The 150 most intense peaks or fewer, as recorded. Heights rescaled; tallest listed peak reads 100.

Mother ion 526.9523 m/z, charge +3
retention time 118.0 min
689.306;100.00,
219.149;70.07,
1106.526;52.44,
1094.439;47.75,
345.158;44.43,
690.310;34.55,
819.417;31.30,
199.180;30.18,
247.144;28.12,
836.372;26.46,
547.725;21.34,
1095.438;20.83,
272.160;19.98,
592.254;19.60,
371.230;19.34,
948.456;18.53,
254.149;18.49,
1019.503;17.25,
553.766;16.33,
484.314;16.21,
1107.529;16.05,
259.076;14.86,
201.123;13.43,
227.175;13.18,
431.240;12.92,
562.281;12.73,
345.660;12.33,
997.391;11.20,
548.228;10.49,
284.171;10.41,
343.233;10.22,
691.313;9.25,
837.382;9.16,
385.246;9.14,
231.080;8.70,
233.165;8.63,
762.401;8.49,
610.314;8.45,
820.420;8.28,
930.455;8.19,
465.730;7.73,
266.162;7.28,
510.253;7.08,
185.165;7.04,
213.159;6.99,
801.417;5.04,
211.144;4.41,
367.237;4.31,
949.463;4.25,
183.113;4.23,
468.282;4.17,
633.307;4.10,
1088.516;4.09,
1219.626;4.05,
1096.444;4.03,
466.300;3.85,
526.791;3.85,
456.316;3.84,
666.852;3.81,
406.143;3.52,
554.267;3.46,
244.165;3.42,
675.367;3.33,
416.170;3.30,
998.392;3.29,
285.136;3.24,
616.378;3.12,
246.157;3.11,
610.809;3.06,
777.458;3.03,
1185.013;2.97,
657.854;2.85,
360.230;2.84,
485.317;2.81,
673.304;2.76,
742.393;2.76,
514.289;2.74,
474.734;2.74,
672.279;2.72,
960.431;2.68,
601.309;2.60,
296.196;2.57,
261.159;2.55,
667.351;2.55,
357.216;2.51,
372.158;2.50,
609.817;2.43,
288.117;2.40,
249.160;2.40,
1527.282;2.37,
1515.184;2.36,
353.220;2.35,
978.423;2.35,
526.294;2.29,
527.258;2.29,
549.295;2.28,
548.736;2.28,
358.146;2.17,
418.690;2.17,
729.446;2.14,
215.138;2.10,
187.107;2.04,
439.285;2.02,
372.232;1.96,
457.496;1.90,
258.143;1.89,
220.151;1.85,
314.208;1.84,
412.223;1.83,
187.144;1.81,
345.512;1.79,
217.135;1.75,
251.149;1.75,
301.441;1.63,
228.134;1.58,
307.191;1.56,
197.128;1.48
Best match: FVLLSAQ[+0.9840]GSLMFHK (confident)
Elemental formula: C74H115N17O19S
Monoisotopic mass: 1577.8276 Da
Precursor mass error: +4.7 ppm
Share of listed intensity explained: 40%
Taxon: Homo sapiens
Order not fixed by the main ion series: F1-V2, H13-K14
Explained peaks: a2+ = 219.149, y10+ = 1106.526, y7+ = 819.417, b2+ = 247.144, int. LSA = 272.160, y8+ = 948.456, int. LSA-H2O = 254.149, y9+ = 1019.503, y10++ = 553.766, y10+ 13C = 1107.529, y3+ = 431.240, y4+ = 562.281, y2+ = 284.171, int. LLSA = 385.246, y6+ = 762.401, y11++ = 610.314, y7+ 13C = 820.420, y8-H2O+ = 930.455, y8-H2O++ = 465.730, y2-H2O+ = 266.162, y9++ = 510.253, y7-H2O+ = 801.417, y8+ 13C = 949.463, y10-H2O+ = 1088.516, y11+ = 1219.626, y12++ = 666.852, y10++ 13C = 554.267, y5+ = 675.367, y12-H2O++ = 657.854, b3+ = 360.230, y8++ = 474.734, y11-H2O++ = 601.309, int. LLS-H2O = 296.196, y12++ 13C = 667.351, int. SAQ[+0.9840] = 288.117, int. GSL = 258.143, a2+ 13C = 220.151, int. LLS = 314.208

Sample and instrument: In terms of species, the sample is from Homo sapiens. Sample conditions: run type: fraction series; material: cell lysate tryptic digest; method: 2D SCX-RP UHPLC-MS/MS, long gradients; fraction: SCX 100 mM salt step. Digested with trypsin. Ions fragmented via HCD.